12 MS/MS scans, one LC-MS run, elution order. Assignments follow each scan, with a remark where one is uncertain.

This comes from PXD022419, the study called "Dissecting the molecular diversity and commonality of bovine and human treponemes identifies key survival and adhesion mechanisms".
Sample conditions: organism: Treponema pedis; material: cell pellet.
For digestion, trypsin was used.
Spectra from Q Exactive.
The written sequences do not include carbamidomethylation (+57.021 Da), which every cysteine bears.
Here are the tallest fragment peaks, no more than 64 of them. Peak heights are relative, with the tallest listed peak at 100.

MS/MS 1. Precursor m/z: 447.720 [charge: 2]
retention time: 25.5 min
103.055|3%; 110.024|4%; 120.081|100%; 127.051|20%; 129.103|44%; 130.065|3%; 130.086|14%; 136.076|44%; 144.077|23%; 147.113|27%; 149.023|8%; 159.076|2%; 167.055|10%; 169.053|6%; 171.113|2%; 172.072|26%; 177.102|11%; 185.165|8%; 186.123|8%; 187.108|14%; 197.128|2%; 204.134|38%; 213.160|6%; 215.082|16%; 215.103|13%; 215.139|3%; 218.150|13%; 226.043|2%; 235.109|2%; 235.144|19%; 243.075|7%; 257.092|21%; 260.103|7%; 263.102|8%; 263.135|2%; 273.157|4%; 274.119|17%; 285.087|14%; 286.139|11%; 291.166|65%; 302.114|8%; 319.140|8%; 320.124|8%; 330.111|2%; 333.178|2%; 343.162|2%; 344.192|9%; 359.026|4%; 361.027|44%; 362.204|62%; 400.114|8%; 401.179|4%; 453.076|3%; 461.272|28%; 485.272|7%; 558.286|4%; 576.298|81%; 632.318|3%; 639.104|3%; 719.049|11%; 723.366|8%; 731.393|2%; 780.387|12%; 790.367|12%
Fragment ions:
- 120.081: imm(F)
- 129.103: y1-H2O
- 130.086: y1-NH3
- 144.077: a2
- 147.113: y1
- 159.076: internal-AS
- 171.113: internal-VA
- 172.072: b2
- 186.123: y2-H2O
- 187.108: y2-NH3
- 204.134: y2
- 215.103: internal-DV
- 235.109: internal-FD-CO
- 263.102: internal-FD
- 273.157: y3-H2O
- 286.139: internal-DVA
- 291.166: y3
- 302.114: b3-NH3
- 319.140: b3
- 320.124: internal-GFD
- 344.192: y4-H2O
- 362.204: y4
- 461.272: y5
- 558.286: y6-H2O
- 576.298: y6
- 723.366: y7
- 780.387: y8
Rank 1: NGFDVASGK
Confidence: 99%

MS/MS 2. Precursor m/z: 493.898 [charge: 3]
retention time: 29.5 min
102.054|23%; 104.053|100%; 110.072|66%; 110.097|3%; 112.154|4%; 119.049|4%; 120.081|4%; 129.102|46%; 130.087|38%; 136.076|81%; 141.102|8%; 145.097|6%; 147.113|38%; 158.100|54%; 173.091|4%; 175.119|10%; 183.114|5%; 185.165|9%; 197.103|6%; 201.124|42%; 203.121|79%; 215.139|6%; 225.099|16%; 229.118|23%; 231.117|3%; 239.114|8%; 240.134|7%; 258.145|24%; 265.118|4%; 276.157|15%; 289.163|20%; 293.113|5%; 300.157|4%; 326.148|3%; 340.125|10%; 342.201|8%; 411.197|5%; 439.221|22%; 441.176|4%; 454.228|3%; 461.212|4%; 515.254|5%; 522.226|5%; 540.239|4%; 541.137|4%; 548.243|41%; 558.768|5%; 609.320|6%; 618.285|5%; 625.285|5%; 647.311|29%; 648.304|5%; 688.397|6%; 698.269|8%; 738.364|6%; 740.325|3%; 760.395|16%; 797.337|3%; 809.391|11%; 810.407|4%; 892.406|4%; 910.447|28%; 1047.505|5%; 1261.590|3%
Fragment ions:
- 102.054: imm(E)
- 104.053: imm(M)
- 110.072: imm(H)
- 129.102: y1-H2O
- 130.087: y1-NH3
- 136.076: imm(Y)
- 145.097: internal-TA-CO
- 147.113: y1
- 173.091: internal-TA
- 197.103: internal-SH-CO
- 203.121: a2
- 225.099: internal-SH
- 231.117: b2
- 239.114: internal-HT
- 258.145: y2-H2O
- 265.118: internal-YE-CO
- 276.157: y2
- 293.113: internal-YE
- 340.125: internal-DSH
- 439.221: y3
- 515.254: y9-H2O^2
- 558.768: y10-H2O^2
- 609.320: y5
- 625.285: y11^2
- 738.364: y6
- 809.391: y7
- 910.447: y8
- 1047.505: y9
Rank 1: MVDSHTAEGLYEK
Confidence: 99%
Probably co-isolated: DIIVSGDGGR [z=2] - y1 175.119, b2 229.118, y3 289.163, b3 342.201, y5 461.212, y6 548.243, y7 647.311, y8 760.395

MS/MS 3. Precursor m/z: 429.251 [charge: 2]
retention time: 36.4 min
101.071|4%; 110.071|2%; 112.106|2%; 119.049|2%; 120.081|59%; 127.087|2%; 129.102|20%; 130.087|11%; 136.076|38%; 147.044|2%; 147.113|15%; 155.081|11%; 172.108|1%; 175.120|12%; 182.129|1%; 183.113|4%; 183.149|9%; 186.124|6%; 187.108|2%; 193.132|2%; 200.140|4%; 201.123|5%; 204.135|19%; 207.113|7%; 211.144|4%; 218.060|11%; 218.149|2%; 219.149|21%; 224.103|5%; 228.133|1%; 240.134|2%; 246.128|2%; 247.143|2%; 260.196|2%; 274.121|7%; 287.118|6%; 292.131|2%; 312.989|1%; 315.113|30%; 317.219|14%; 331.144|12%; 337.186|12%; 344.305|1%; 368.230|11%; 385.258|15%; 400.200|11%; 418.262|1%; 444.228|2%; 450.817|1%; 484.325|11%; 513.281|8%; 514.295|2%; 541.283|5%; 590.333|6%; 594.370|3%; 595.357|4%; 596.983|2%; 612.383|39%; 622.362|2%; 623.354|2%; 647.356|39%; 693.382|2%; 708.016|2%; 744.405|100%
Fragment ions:
- 129.102: y1-H2O
- 130.087: y1-NH3
- 147.113: y1
- 183.149: a2
- 186.124: y2-H2O
- 187.108: y2-NH3
- 193.132: b2-H2O
- 204.135: y2
- 211.144: b2
- 315.113: internal-PGC
- 317.219: y3
- 331.144: internal-GCI
- 444.228: internal-GCIL
- 541.283: b5
- 590.333: y5
- 647.356: y6
- 693.382: b7-H2O
- 744.405: y7
Rank 1: IPGCILGK
Confidence: 99%

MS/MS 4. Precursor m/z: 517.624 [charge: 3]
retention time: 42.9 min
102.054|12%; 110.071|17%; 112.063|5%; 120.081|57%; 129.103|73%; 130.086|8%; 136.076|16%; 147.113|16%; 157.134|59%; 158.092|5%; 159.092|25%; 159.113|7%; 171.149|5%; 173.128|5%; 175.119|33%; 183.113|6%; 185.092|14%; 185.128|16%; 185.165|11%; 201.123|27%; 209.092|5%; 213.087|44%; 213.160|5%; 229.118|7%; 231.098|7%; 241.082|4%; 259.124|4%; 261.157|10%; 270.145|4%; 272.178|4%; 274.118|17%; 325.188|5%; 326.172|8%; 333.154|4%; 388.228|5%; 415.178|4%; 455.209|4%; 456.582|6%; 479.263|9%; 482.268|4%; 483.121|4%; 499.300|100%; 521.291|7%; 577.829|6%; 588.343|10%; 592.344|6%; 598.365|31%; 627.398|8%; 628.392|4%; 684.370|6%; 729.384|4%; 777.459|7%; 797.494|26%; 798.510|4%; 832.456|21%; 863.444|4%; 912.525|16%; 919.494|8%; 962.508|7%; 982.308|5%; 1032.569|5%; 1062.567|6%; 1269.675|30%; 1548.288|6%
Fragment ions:
- 102.054: imm(E)
- 157.134: a2
- 158.092: y1-NH3
- 175.119: y1
- 185.128: b2
- 325.188: internal-PVQ
- 326.172: internal-IPD
- 482.268: y4-NH3
- 499.300: y4
- 521.291: y9^2
- 577.829: y10^2
- 627.398: y5
- 797.494: y7
- 912.525: y8
- 1269.675: y11
Rank 1: AIPDLEDGLKPVQR
Confidence: 99%

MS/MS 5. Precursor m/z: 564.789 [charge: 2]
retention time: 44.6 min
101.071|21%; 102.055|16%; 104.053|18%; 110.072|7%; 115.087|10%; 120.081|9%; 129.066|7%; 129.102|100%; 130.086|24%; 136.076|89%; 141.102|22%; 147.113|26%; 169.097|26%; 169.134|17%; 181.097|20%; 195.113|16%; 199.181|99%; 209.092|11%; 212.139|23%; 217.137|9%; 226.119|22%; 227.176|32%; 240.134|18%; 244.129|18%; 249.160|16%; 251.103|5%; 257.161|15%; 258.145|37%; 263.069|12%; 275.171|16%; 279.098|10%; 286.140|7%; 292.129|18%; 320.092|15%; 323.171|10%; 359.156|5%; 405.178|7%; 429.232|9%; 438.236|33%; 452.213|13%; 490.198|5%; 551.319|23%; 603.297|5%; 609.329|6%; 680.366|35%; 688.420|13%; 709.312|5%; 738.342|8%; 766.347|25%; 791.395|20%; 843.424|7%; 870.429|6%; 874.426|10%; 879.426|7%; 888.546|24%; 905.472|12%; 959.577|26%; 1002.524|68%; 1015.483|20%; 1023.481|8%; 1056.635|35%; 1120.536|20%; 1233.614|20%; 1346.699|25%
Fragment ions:
- 120.081: imm(F)
- 136.076: imm(Y)
- 258.145: a3
- 286.140: b3
- 609.329: y5
- 680.366: y6
- 843.424: y7
- 1015.483: y9
Rank 1: IGDYAFSISR
Confidence: 90%

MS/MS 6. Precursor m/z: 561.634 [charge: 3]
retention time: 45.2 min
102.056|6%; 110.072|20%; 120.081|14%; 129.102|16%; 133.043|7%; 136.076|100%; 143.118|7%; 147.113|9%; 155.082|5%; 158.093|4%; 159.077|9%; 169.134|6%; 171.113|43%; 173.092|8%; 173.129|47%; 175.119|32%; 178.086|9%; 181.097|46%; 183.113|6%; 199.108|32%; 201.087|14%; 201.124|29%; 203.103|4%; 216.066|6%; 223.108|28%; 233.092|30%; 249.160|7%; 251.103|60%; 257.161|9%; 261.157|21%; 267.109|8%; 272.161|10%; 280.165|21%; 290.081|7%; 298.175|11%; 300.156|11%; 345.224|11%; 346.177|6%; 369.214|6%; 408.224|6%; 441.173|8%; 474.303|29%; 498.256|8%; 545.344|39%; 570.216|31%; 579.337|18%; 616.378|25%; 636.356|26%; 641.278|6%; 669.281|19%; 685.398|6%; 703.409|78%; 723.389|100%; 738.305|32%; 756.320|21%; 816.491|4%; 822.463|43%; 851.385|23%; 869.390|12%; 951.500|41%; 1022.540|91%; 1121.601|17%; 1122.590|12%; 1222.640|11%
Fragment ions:
- 102.056: imm(E)
- 110.072: imm(H)
- 136.076: imm(Y)
- 143.118: internal-VA-CO
- 155.082: internal-GP
- 158.093: y1-NH3
- 171.113: internal-VA
- 173.092: internal-AE-CO
- 173.129: internal-SL-CO
- 175.119: y1
- 181.097: internal-PT-H2O
- 183.113: internal-SL-H2O
- 199.108: internal-PT
- 201.087: internal-AE
- 201.124: internal-SL
- 223.108: a2
- 233.092: b2-H2O
- 251.103: b2
- 272.161: internal-TVA
- 280.165: internal-SLP-H2O
- 298.175: internal-SLP
- 300.156: internal-VAE
- 345.224: y3
- 346.177: b3-H2O
- 369.214: internal-PTVA
- 498.256: internal-PTVAE
- 579.337: y5
- 636.356: y6
- 723.389: y7
- 822.463: y8
- 951.500: y9
- 1022.540: y10
- 1121.601: y11
Rank 1: YSLPTVAEVSGPHGLR
Confidence: 99%
Probably co-isolated: SSEHEVSLISAASIVR [z=3] - b4 441.173, y4 474.303, y5 545.344, b5 570.216, y6 616.378, b6 669.281, y7 703.409, b7 756.320, y8 816.491

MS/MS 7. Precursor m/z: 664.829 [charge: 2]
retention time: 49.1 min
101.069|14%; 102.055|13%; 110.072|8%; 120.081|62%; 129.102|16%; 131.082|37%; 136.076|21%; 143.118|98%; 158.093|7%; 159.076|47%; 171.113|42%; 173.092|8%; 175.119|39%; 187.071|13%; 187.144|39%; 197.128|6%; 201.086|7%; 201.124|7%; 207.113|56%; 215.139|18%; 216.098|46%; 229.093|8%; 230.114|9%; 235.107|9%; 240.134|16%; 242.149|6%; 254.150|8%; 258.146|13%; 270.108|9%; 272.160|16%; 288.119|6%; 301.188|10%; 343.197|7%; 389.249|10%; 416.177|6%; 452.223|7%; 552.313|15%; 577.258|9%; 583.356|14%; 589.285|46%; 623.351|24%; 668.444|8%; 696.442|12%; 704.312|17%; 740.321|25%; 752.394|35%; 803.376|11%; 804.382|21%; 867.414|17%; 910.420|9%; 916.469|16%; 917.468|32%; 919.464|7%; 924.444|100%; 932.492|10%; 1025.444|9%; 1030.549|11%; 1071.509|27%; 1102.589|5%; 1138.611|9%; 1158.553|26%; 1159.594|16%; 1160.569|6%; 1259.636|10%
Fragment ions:
- 102.055: imm(E)
- 120.081: imm(F)
- 136.076: imm(Y)
- 143.118: a2
- 158.093: y1-NH3
- 171.113: b2
- 173.092: internal-EA-CO
- 175.119: y1
- 187.144: internal-TL-CO
- 197.128: internal-TL-H2O
- 201.086: internal-EA
- 201.124: internal-LS
- 207.113: internal-SF-CO
- 215.139: internal-TL
- 235.107: internal-SF
- 240.134: b3-H2O
- 258.146: b3
- 389.249: y3
- 552.313: y4
- 577.258: b6
- 623.351: y5
- 752.394: y6
- 867.414: y7
- 924.444: y8
- 1071.509: y9
- 1158.553: y10
Rank 1: GLSFGDEAYTLR
Confidence: 99%

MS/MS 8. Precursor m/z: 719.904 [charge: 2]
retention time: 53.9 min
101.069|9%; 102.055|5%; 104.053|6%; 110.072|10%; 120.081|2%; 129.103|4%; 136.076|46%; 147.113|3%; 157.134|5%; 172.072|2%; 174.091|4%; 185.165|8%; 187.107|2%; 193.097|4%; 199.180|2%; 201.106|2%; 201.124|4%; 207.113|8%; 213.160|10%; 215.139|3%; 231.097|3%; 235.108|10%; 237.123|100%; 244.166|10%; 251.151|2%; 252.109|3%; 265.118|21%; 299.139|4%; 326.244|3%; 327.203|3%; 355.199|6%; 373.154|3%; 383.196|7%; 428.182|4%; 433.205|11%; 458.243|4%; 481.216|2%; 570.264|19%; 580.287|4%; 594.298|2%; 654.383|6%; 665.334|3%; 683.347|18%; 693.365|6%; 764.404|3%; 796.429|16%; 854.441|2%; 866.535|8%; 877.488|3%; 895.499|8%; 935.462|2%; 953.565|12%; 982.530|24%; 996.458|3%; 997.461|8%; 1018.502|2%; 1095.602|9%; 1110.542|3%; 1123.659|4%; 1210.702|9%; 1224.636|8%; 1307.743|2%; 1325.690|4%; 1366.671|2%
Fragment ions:
- 102.055: imm(E)
- 104.053: imm(M)
- 129.103: y1-H2O
- 147.113: y1
- 201.106: a2
- 244.166: y2
- 355.199: y3-H2O
- 373.154: b4
- 654.383: y13^2
- 854.441: b9
- 866.535: y8
- 953.565: y9
- 1123.659: y11
- 1210.702: y12
- 1307.743: y13
Rank 1: MPSGISPALVLEPK
Confidence: 90%
Probably co-isolated: TYYAITNQHVIGNATEISVILHNGDK [z=4] - b2 265.118, b3 428.182, y4 433.205, y5 570.264, y6 683.347, y7 796.429, y8 895.499, y9 982.530

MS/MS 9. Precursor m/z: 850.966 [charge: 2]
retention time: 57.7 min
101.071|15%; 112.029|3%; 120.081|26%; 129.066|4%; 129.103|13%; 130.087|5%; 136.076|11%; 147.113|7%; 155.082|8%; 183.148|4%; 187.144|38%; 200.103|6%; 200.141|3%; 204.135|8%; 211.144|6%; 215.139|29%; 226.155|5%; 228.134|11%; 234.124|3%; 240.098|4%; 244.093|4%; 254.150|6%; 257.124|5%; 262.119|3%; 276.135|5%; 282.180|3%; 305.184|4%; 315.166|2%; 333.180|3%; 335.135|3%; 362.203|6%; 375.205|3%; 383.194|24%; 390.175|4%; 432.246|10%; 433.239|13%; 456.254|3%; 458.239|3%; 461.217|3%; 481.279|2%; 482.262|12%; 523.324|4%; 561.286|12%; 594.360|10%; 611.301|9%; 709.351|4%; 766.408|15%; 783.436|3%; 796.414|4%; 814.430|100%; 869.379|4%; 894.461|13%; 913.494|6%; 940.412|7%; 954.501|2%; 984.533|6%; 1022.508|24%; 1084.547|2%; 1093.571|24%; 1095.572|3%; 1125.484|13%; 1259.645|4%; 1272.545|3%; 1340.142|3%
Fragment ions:
- 101.071: imm(Q)
- 120.081: imm(F)
- 129.103: y1-H2O
- 130.087: y1-NH3
- 147.113: y1
- 155.082: internal-PG
- 187.144: a2
- 200.103: internal-QA
- 200.141: internal-LN-CO
- 204.135: y2
- 215.139: b2
- 228.134: internal-LN
- 234.124: internal-NF-CO
- 254.150: internal-VPG
- 262.119: internal-NF
- 276.135: internal-FQ
- 315.166: y3-H2O
- 333.180: y3
- 375.205: internal-LNF
- 383.194: internal-PGVE
- 390.175: internal-NFQ
- 432.246: y4
- 461.217: internal-NFQA
- 482.262: internal-PGVEV
- 561.286: y5
- 611.301: internal-PGVEVE
- 796.414: y8-H2O
- 814.430: y8
- 913.494: y9
- 1095.572: y11-NH3
- 1259.645: y12
Rank 1: TLLNFQAVPGVEVEGK
Confidence: 99%
Probably co-isolated: IPIAGAAGDQQAALFGQACFEAGSAK [z=3] - b2 211.144, y3 305.184, y4 362.203, y5 433.239, b6 523.324, b7 594.360, y7 709.351, b9 766.408, y8 869.379

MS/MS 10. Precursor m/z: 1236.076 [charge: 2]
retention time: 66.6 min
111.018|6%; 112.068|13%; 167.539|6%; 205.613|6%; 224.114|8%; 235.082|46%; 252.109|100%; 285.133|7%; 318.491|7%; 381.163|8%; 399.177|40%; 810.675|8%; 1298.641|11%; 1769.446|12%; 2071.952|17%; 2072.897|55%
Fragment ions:
- 224.114: a2
- 235.082: b2-NH3
- 252.109: b2
- 285.133: internal-HF
- 381.163: b3-H2O
- 399.177: b3
- 1298.641: y11
Rank 1: NHFPFSQEWYENEFVSAIAR
Confidence: 60%

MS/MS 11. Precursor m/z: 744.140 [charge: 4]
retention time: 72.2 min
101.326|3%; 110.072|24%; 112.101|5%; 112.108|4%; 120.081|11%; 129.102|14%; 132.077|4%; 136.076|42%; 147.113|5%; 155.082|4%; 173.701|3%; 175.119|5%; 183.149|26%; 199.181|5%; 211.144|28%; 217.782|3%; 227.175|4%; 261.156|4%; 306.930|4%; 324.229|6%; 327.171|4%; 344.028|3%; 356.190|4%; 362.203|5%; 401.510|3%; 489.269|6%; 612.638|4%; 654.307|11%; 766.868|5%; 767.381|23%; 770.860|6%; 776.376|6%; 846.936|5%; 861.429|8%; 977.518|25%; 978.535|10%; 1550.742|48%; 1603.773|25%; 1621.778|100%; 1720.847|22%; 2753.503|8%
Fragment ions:
- 110.072: imm(H)
- 120.081: imm(F)
- 129.102: y1-H2O
- 136.076: imm(Y)
- 147.113: y1
- 183.149: internal-IP-CO
- 199.181: internal-LL-CO
- 211.144: internal-IP
- 227.175: internal-LL
- 261.156: y2
- 324.229: internal-IPL
- 362.203: y3
- 489.269: y8^2
- 654.307: y5
- 766.868: b13-H2O^2
- 767.381: y6
- 977.518: y8
- 1550.742: b13
- 1603.773: b14-H2O
- 1621.778: b14
- 1720.847: b15
Rank 1: ELTHELLTAFHEEAVYIPLLYETNK
Confidence: 90%

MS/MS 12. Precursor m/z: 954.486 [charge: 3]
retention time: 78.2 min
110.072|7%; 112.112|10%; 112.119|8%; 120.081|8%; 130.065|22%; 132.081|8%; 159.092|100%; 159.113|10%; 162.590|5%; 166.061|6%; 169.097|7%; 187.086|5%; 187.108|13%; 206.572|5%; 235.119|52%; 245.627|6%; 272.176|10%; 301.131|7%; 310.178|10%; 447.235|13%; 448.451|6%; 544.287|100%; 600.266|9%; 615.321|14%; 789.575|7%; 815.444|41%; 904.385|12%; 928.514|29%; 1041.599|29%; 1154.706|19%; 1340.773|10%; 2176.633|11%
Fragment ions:
- 110.072: imm(H)
- 159.092: imm(W)
- 159.113: a2
- 169.097: b2-H2O
- 187.108: b2
- 235.119: internal-PH
- 301.131: internal-HY
- 310.178: y2
- 447.235: y3
- 544.287: y4
- 615.321: y5
- 815.444: y7
- 928.514: y8
- 1041.599: y9
- 1154.706: y10
- 1340.773: y11
Rank 1: VSSSDEWLSTQETAWLLLSLAPHYK
Confidence: 90%